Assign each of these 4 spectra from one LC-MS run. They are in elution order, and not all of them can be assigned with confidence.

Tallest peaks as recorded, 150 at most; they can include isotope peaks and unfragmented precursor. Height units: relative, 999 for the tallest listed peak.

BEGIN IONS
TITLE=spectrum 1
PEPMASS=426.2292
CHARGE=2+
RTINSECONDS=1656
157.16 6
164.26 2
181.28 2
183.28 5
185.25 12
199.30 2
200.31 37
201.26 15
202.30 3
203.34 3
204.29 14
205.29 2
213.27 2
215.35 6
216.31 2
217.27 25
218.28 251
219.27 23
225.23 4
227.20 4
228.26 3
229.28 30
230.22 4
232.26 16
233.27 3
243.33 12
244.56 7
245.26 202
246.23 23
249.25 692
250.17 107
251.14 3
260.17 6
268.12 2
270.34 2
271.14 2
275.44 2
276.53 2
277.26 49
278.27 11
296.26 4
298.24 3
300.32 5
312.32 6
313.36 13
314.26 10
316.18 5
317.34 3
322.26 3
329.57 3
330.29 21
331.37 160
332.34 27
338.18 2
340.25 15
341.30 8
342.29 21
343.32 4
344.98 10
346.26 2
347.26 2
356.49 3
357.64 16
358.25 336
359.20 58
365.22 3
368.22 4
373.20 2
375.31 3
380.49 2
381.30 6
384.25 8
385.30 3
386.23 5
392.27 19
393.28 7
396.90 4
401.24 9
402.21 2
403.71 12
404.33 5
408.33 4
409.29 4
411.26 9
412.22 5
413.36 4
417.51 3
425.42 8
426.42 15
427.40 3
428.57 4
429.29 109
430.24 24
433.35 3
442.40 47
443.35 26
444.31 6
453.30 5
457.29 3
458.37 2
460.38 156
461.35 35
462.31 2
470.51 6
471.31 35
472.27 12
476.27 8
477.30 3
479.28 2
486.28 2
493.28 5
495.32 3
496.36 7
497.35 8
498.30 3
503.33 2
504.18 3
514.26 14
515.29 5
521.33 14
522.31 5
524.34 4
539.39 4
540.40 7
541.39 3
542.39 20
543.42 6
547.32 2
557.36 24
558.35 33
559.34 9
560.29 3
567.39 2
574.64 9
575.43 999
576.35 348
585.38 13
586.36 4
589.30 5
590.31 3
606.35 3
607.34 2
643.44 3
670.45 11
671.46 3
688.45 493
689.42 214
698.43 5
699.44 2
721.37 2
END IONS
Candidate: YIDELAK [0.85]
Matched peaks:
* 200.31 = y2-H2O+
* 218.28 = y2+
* 249.25 = a2+
* 277.26 = b2+
* 331.37 = y3+
* 442.40 = y4-H2O+
* 460.38 = y4+
* 461.35 = y4+ isotope
* 557.36 = y5-H2O+
* 558.35 = y5-NH3+
* 559.34 = y5-NH3+ isotope
* 575.43 = y5+
* 576.35 = y5+ isotope
* 688.45 = y6+
* 689.42 = y6+ isotope

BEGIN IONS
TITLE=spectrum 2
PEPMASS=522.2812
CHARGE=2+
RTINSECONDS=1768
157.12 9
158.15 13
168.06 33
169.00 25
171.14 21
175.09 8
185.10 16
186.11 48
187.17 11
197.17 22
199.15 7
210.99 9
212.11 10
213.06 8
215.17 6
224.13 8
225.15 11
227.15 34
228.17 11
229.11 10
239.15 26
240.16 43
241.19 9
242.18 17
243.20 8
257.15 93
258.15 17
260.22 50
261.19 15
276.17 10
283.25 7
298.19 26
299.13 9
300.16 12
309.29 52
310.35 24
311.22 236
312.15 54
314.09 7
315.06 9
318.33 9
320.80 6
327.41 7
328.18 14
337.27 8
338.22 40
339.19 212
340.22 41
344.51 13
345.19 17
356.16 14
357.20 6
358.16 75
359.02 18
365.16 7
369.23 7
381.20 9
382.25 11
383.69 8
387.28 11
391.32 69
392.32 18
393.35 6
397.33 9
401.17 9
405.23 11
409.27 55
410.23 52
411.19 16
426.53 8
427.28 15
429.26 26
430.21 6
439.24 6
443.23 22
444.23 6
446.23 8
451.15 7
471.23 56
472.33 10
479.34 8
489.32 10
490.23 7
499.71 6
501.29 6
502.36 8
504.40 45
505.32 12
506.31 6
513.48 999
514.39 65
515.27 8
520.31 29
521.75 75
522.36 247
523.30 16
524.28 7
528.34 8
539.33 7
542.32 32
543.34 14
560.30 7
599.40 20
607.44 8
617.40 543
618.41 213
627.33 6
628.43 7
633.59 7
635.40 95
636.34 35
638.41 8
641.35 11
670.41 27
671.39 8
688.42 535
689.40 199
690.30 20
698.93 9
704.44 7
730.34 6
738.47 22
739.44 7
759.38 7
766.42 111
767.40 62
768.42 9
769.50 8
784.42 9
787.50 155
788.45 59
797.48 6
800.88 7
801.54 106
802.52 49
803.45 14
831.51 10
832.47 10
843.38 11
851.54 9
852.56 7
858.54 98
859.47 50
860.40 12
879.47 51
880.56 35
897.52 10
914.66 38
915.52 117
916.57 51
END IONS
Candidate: QGAVAPEMLK [0.98]
Matched peaks:
* 168.06 = b2-H2O+
* 186.11 = b2+
* 239.15 = b3-H2O+
* 240.16 = b3-NH3+
* 257.15 = b3+
* 260.22 = y2+
* 309.29 = y5++
* 338.22 = b4-H2O+
* 339.19 = b4-NH3+
* 391.32 = y3+
* 392.32 = y3+ isotope
* 409.27 = b5-H2O+
* 513.48 = parent-H2O++
* 599.40 = y5-H2O+
* 617.40 = y5+
* 618.41 = y5+ isotope
* 635.40 = b7-H2O+
* 670.41 = y6-H2O+
* 671.39 = y6-H2O+ isotope
* 688.42 = y6+
* 689.40 = y6+ isotope
* 766.42 = b8-H2O+
* 787.50 = y7+
* 788.45 = y7+ isotope
* 858.54 = y8+
* 859.47 = y8+ isotope
* 879.47 = b9-H2O+
* 915.52 = y9+
* 916.57 = y9+ isotope

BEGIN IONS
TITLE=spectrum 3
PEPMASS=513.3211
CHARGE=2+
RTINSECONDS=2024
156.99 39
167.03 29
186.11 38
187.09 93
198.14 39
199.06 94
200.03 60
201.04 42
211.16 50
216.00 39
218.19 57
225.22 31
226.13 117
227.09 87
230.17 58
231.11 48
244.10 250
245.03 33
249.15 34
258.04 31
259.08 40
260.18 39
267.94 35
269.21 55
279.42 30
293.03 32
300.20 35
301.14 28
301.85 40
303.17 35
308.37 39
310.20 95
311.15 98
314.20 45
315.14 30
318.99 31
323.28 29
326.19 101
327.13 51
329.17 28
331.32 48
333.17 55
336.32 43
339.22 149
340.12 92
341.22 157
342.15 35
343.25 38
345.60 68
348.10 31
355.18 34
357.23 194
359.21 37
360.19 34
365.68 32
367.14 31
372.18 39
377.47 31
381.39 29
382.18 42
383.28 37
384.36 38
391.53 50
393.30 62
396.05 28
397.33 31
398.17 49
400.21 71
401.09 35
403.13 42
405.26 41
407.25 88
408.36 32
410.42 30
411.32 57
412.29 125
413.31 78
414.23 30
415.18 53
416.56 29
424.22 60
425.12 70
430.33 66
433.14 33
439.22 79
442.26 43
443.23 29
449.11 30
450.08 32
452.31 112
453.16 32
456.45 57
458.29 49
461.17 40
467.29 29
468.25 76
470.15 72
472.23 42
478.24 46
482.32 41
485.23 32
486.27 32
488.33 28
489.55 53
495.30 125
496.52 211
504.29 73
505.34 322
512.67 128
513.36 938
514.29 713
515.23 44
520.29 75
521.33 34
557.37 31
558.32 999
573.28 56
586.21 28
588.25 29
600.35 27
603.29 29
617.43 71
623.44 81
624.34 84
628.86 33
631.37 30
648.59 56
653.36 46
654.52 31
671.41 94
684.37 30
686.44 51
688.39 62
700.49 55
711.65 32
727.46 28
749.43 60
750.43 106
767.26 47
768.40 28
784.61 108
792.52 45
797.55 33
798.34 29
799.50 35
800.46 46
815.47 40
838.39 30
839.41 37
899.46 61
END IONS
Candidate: no confident match

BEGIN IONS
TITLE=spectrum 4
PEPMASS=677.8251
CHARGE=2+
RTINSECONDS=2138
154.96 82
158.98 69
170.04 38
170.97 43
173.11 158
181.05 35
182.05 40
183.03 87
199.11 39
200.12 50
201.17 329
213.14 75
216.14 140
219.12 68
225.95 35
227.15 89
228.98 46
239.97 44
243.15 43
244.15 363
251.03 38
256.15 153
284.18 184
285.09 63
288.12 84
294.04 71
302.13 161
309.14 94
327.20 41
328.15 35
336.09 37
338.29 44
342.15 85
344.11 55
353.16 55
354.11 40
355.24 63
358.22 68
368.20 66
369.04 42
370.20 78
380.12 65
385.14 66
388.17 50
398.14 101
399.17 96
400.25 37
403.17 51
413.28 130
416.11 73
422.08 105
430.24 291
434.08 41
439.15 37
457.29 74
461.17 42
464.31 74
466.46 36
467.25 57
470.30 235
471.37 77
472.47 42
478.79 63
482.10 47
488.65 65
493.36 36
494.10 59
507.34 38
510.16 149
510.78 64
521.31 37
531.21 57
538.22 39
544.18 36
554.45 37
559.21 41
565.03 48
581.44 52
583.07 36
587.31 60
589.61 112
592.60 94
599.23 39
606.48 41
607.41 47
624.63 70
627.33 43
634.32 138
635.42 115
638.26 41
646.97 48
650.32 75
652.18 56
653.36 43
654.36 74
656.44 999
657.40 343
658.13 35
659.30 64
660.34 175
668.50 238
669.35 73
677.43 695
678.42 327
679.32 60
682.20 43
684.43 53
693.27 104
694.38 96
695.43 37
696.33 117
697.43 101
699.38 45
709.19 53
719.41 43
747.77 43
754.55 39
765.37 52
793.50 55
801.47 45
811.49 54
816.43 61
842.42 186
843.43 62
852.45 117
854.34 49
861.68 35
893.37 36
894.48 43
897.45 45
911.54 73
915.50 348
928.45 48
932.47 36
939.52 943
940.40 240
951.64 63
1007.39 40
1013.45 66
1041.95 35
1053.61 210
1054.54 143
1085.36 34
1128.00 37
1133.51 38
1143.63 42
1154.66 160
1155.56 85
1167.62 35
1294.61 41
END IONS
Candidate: AETNPWPEWPK [0.98]
Matched peaks:
* 173.11 = a2+
* 183.03 = b2-H2O+
* 201.17 = b2+
* 227.15 = y2-NH3+
* 244.15 = y2+
* 284.18 = b3-H2O+
* 302.13 = b3+
* 398.14 = b4-H2O+
* 422.08 = y6++
* 430.24 = y3+
* 470.30 = y7++
* 559.21 = y4+
* 656.44 = y5+
* 657.40 = y5+ isotope
* 699.38 = b6+
* 842.42 = y6+
* 843.43 = y6+ isotope
* 939.52 = y7+
* 940.40 = y7+ isotope
* 1053.61 = y8+
* 1054.54 = y8+ isotope
* 1154.66 = y9+
* 1155.56 = y9+ isotope

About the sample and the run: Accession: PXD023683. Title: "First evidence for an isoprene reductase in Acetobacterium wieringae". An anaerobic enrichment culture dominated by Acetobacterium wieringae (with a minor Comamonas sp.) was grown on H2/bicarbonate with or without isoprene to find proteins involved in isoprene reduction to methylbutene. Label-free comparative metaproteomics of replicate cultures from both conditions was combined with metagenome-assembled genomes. The sample: organism: enrichment culture (Acetobacterium wieringae and Comamonas sp.); material: cells; medium: H2/bicarbonate minimal medium; treatment: isoprene; time: 10 days. Cleaved with trypsin. Spectra were acquired by HCD fragmentation; the instrument was Orbitrap Fusion Lumos. Low-resolution MS/MS; allow 0.5 m/z on fragment masses.